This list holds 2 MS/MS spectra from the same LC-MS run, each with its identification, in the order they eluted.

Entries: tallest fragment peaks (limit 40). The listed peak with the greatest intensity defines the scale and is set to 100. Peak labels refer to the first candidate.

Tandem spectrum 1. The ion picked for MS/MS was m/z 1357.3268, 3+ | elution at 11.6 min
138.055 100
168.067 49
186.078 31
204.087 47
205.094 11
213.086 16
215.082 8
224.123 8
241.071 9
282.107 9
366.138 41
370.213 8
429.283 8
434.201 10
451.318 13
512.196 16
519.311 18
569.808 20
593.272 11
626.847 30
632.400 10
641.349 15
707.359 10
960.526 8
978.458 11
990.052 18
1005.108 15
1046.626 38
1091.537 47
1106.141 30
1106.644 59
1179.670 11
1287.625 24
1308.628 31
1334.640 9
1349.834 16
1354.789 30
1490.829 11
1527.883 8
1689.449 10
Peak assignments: 451.318 y1, 519.311 b2, 632.400 b3, 138.055 HexNAc fragment, 168.067 HexNAc-2H2O, 186.078 HexNAc-H2O, 204.087 HexNAc, 366.138 HexHexNAc, 512.196 HexHexNAcFuc, 1005.108 Y0 2+, 1106.644 Y1 2+, 1179.670 Y1+Fuc 2+
Proposed peptide: [TMTpro]-VDIIVANLTVTDK[TMTpro] with an N-glycan of about 2061 Da, composition not settled (probable, 90%)
Precursor neutral mass: 4068.959 Da

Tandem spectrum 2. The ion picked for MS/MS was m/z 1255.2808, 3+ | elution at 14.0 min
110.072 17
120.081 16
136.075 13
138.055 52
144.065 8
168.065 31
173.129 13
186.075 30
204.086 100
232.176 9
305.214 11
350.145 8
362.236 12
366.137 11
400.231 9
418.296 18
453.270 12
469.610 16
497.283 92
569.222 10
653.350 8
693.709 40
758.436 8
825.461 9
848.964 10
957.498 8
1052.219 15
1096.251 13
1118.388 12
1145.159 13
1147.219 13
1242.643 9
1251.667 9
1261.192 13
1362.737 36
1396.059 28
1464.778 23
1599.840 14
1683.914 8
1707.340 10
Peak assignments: 400.231 y4, 497.283 y5, 825.461 y9, 418.296 b1, 758.436 b5, 138.055 HexNAc fragment, 144.065 HexNAc fragment, 168.065 HexNAc-2H2O, 186.075 HexNAc-H2O, 204.086 HexNAc, 366.137 HexHexNAc, 957.498 Y1+Fuc 3+, 1261.192 Y0 2+, 1362.737 Y1 2+, 1707.340 Y5 2+, 453.270 int(PLEL), 305.214 cleaved tag
Proposed peptide: [TMTpro]-IGPGEPLELLC[Carbamidomethyl]NVSGALPPAGR plus an N-glycan near 1241 Da; its composition is open, taking the precursor as the M+1 isotope peak (probable, 90%)
Precursor neutral mass: 3762.821 Da

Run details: Sampled organism(s): Homo sapiens. Conditions of this sample: run type: fraction series; material: spinal cord tissue; extract: high-pH reversed-phase peptide fraction; fraction: 06. Proteins were proteolysed with trypsin. Tandem mass spectra were obtained on Orbitrap Astral by means of HCD fragmentation.